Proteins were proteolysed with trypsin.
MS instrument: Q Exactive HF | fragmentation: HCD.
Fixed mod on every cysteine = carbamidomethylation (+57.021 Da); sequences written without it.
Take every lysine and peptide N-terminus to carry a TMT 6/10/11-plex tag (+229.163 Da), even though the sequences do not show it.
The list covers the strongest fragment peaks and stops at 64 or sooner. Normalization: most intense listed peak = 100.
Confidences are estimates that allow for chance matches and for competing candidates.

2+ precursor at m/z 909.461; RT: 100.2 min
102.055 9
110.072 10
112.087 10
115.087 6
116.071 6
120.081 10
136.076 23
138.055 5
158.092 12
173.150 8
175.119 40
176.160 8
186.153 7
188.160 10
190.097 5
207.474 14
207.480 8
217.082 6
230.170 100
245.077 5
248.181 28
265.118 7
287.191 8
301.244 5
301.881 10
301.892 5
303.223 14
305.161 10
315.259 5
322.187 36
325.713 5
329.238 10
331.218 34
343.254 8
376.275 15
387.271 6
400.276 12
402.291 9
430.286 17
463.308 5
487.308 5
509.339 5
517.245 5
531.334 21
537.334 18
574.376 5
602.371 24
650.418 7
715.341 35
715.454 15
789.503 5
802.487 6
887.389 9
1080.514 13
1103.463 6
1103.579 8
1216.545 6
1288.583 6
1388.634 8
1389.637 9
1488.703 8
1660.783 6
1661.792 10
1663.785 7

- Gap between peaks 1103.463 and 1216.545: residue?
  Measured gap 113.082 versus residue mass 113.084: a match to leucine or isoleucine (L/I).

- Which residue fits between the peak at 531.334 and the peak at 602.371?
  Observed 71.037, residue mass 71.037, matched to alanine (A).

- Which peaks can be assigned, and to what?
  - 175.119: y1
- 322.187: y2
- 715.341: y5
- 887.389: y7
- 1103.463: y9
- 1216.545: y10
- 1388.634: y12
- 331.218: b1
- 430.286: b2
- 531.334: b3
- 602.371: b4
- 715.454: b5
- 802.487: b6
- 1103.579: b9
- 158.092: y1-NH3
- 305.161: y2-NH3
- 303.223: a1
- 402.291: a2
- 574.376: a4
- 217.082: int(SE)
- 265.118: int(TY)
- 102.055: immonium E
- 112.087: immonium R-NH3
- 120.081: immonium F
- 136.076: immonium Y
- 230.170: whole tag
- 1389.637: y12 iso1

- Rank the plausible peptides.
  1) TVTALSEGDTYEFR, 99%